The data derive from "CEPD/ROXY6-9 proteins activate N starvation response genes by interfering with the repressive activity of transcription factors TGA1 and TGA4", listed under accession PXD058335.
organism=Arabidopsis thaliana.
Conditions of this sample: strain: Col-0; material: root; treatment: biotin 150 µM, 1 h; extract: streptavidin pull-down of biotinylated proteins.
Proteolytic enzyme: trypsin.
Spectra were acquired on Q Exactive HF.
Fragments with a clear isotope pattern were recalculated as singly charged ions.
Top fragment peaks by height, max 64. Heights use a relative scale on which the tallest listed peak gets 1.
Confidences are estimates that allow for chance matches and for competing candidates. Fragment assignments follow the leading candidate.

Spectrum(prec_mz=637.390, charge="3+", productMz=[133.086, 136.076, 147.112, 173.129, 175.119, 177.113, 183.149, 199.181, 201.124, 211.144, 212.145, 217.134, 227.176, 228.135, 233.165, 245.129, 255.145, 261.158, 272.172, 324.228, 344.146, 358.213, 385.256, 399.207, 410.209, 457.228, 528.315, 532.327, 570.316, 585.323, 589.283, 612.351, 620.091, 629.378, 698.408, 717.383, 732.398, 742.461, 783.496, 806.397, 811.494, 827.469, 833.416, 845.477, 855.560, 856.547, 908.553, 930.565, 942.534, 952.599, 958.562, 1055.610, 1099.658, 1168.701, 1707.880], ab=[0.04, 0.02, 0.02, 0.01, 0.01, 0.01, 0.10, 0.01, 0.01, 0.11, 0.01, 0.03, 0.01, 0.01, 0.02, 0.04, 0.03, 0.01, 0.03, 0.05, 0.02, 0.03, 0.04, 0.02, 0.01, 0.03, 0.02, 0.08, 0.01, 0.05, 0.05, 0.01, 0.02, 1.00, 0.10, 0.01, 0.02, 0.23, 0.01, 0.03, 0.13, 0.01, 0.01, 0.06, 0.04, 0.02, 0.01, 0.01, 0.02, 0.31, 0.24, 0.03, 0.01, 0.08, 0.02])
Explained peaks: 629.378 -> y5 | 952.599 -> y8 | 958.562 -> b8 | 742.461 -> y6 | 811.494 -> b7 | 211.144 -> internal PI | 698.408 -> b6 | 183.149 -> internal PI-CO | 1168.701 -> b10 | 532.327 -> y4 | 324.228 -> internal PIL | 585.323 -> b5 | 385.256 -> y3 | 245.129 -> internal FP | 272.172 -> y2 | 255.145 -> y2-NH3 | 217.134 -> internal FP-CO | 358.213 -> internal LFP | 1055.610 -> b9 | 457.228 -> internal DVEI | 233.165 -> internal LF-CO | 528.315 -> b9++ | 344.146 -> internal DVE | 783.496 -> a7 | 227.176 -> internal IL | 175.119 -> y1 | 612.351 -> y5-NH3 | 199.181 -> internal IL-CO | 1099.658 -> y9 | 930.565 -> a8 | 261.158 -> internal LF
First choice: IKDVEILFPILPFLPR (99%)
Chemical formula: C95H152N20O21; Calculated mass: 1909.1441 Da; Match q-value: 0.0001; Residues the ladder does not order: I1-E5